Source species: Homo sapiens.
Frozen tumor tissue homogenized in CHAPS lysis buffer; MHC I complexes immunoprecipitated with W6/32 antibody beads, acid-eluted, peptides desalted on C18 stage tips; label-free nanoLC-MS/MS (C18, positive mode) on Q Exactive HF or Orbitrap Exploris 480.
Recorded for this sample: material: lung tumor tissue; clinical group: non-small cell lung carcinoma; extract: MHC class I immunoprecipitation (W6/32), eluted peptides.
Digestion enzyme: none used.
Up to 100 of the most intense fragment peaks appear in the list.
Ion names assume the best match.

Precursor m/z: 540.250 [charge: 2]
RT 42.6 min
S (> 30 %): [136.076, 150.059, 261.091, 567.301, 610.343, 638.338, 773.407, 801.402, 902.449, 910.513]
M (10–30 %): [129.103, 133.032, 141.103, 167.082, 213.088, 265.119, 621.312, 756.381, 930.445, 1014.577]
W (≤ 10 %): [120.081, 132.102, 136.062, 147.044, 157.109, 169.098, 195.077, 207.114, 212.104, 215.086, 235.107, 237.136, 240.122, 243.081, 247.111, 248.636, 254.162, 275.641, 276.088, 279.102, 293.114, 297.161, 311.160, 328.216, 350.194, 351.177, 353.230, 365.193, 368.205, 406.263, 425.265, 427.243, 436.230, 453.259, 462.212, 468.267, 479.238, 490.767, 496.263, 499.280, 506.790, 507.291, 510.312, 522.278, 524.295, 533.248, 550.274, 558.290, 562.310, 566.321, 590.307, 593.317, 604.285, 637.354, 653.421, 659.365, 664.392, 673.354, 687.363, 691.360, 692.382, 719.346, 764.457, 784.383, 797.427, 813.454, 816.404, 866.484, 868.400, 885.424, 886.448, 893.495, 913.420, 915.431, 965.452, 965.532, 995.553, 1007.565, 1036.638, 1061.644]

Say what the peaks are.
ion	m/z
y1	150.059
y2	279.102
y7	868.400
y8	965.452
b2	212.104
b3	368.205
b4	496.263
b4++	248.636
b5	567.301
b6	638.338
b7	801.402
b8	930.445
y2-H2O	261.091
b2-NH3	195.077
b3-H2O	350.194
b3-NH3	351.177
b4-NH3	479.238
b4-NH3++	240.122
b5-NH3	550.274
b5-NH3++	275.641
b6-NH3	621.312
b6-NH3++	311.160
b8-NH3	913.420
a4	468.267
a6	610.343
a7	773.407
a8	902.449
internal AY-CO	207.114
internal AY	235.107
internal PR	254.162
internal YE-CO	265.119
internal YE	293.114
internal RQAA	427.243
internal PRQA	453.259
internal PRQAA	524.295
internal PRQAAY	687.363
immonium Y	136.076

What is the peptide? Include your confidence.
1. NPRQAAYEM (prob. 0.99)

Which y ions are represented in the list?
y1, y2, y7 and y8.

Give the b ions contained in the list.
b2, b3, b4, b5, b6, b7 and b8.

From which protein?
5'-3' exoribonuclease 2 (XRN2, Q9H0D6), residues 456 to 464.

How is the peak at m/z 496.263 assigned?
The peak at m/z 496.263 is b4: the first 4 residues (NPRQ), charge 1+.